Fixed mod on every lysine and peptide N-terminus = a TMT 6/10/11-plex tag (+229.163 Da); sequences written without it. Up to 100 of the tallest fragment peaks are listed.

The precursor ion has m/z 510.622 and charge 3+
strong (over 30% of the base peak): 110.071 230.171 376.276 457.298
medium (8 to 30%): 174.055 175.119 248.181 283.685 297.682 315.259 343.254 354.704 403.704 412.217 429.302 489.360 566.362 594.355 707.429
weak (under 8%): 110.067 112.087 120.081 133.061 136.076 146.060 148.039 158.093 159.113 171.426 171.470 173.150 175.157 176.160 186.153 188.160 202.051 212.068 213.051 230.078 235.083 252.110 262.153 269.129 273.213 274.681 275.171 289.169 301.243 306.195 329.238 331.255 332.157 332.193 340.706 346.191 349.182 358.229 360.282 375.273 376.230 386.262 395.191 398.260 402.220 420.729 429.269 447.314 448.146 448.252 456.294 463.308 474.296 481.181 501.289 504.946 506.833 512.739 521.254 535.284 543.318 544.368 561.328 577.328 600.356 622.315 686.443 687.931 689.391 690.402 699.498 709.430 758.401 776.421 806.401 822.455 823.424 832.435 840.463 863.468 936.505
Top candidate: LNHNDW[Dioxidation]IK
Conf.: fairly confident
Monoisotopic mass: 1528.8404 Da
Matched intensity: 66%
Backbone bonds with an ion: 7 of 7
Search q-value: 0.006
Protein: V-type proton ATPase subunit C 1 (ATP6V1C1, P21283)
Taxon: Homo sapiens
Neutral mass: 1528.844 Da
Order taken from the database: none
Peak identities: y1 = 376.28, y2 = 489.36, y3 = 707.43, y4 = 822.46, y5 = 936.51, b1 = 343.25, b2 = 457.30, b3 = 594.36, b3^2 = 297.68, b4^2 = 354.70, b5 = 823.42, b5^2 = 412.22, b6^2 = 521.25, y3-NH3 = 690.40, b3-NH3 = 577.33, b3-NH3^2 = 289.17, b4-NH3^2 = 346.19, b5-NH3 = 806.40, b5-NH3^2 = 403.70, b6-NH3^2 = 512.74, a1 = 315.26, a2 = 429.30, a3 = 566.36, parent-NH3^3 = 504.95, int(ND) = 230.08, int(NH) = 252.11, int(NDW[Dioxidation]) = 448.15, int(NHND) = 481.18, immonium H = 110.07, cleaved tag = 230.17

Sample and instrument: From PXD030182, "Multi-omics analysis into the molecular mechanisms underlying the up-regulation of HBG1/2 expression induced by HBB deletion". The biological source of the sample is Homo sapiens. Recorded for this sample: strain: HUDEP2; material: cells; mixed conditions: wild type and HBB knockout. Digestion of the proteins employed trypsin. Mass spectrometer LTQ Orbitrap, fragmentation HCD.